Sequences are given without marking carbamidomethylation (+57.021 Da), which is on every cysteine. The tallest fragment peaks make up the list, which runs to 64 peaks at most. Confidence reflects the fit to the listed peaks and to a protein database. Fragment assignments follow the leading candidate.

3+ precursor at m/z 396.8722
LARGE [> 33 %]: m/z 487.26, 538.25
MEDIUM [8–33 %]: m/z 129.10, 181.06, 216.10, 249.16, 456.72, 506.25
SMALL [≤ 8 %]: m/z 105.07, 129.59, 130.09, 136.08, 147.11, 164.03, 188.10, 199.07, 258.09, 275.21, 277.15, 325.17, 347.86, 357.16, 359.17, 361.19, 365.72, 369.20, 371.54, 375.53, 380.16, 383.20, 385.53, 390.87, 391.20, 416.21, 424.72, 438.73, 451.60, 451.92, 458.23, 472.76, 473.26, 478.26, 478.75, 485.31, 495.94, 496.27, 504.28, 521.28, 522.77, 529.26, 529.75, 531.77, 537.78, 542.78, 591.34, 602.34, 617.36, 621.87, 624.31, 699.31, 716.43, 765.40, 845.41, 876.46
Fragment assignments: {"487.26": "y8^2", "216.10": "b2", "129.10": "y1-H2O", "275.21": "y2", "391.20": "prec-NH3^3", "699.31": "PCVLND internal", "258.09": "PC internal", "478.26": "y8-H2O^2", "199.07": "b2-NH3", "147.11": "y1", "716.43": "y6", "325.17": "y8^3", "617.36": "y5", "876.46": "y7", "542.78": "y9-NH3^2", "504.28": "y4", "357.16": "PCV internal", "188.10": "a2", "130.09": "y1-NH3", "438.73": "y7^2", "129.59": "y2-NH3^2"}
Sequences that fit: {"SQPCVLNDKK": 0.99}
Chemical formula: C49H85N15O17S
Calculated monoisotopic mass: 1187.5969 Da
Backbone bonds with an ion: 7 of 9
Precursor neutral mass: 1187.595 Da
Order taken from the database: S1-Q2, N7-D8

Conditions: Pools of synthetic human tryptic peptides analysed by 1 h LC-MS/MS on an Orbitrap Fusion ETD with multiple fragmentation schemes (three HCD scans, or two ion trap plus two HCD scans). Sample conditions: run type: standard. Precursors were fragmented using HCD. Material: synthetic peptides.